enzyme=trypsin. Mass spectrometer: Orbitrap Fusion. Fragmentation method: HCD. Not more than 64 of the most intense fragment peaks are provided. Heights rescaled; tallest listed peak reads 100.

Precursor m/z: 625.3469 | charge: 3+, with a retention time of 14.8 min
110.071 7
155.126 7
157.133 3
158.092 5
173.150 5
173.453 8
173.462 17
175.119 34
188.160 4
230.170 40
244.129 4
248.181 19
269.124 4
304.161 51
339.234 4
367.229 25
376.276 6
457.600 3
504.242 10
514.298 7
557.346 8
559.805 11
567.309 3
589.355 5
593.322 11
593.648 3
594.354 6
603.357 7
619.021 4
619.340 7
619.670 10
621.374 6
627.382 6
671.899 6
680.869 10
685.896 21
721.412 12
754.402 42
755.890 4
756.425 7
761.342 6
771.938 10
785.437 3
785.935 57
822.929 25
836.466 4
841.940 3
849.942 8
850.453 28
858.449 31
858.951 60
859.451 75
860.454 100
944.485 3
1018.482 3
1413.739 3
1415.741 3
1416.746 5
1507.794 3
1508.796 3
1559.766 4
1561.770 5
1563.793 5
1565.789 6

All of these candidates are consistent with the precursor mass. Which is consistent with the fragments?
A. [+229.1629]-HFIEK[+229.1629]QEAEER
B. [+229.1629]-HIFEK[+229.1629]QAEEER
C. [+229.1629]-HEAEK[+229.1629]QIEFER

Choice A ([+229.1629]-HFIEK[+229.1629]QEAEER). Per candidate, the matched b and y ions number 18 for A, 14 for B and 8 for C.

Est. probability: 99%
Ion assignments:
m/z 110.071: H immonium
m/z 158.092: y1-NH3
m/z 175.119: y1
m/z 230.170: tag ion
m/z 304.161: y2
m/z 339.234: a1
m/z 367.229: b1
m/z 504.242: y4
m/z 514.298: b2
m/z 557.346: b5^2
m/z 559.805: y7^2
m/z 619.340: p-H2O^3
m/z 619.670: p-NH3^3
m/z 621.374: b6^2
m/z 627.382: b3
m/z 680.869: y9^2
m/z 685.896: b7^2
m/z 721.412: b8^2
m/z 754.402: y10^2
m/z 756.425: b4
m/z 761.342: y6
m/z 785.935: b9^2
m/z 841.940: b10-NH3^2
m/z 850.453: b10^2
m/z 1507.794: y10
m/z 1508.796: y10 M+1